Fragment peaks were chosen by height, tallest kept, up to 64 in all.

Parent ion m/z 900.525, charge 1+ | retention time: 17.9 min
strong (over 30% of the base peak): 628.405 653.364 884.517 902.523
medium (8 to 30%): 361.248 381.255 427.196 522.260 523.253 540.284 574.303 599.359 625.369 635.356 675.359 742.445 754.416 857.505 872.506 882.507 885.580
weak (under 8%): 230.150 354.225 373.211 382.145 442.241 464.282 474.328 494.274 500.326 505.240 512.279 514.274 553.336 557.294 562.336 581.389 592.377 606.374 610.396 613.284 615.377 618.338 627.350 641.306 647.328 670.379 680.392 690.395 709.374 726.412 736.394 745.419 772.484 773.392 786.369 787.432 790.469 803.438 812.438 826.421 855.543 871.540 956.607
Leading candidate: GTNPGIITK (fairly high)
Elemental formula: C39H69N11O13
Backbone bonds with an ion: 6 of 8
Precursor neutral mass: 899.518 Da
Order not shown by the fragments: G1-T2, P4-G5
Fragment assignments: {"y2-H2O": 230.150, "y3": 361.248, "int PGII": 381.255, "b5": 427.196, "y4": 474.328, "a6": 512.279, "b6-H2O": 522.260, "b6-NH3": 523.253, "b6": 540.284, "y6-H2O": 610.396, "a7": 625.369, "y6": 628.405, "b7-H2O": 635.356, "b7": 653.364, "a8": 726.412, "b8-H2O": 736.394, "y7": 742.445, "b8": 754.416, "p-H2O": 882.507}

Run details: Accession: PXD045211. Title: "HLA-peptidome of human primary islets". Sample origin: Homo sapiens. The sample: material: pancreatic islets; clinical group: non-diabetic donor; treatment: none (untreated); extract: HLA class I-bound peptides (W6/32 immunoprecipitation). Keep in mind that nobody digested this sample with a protease before measuring it. These spectra were measured on timsTOF SCP.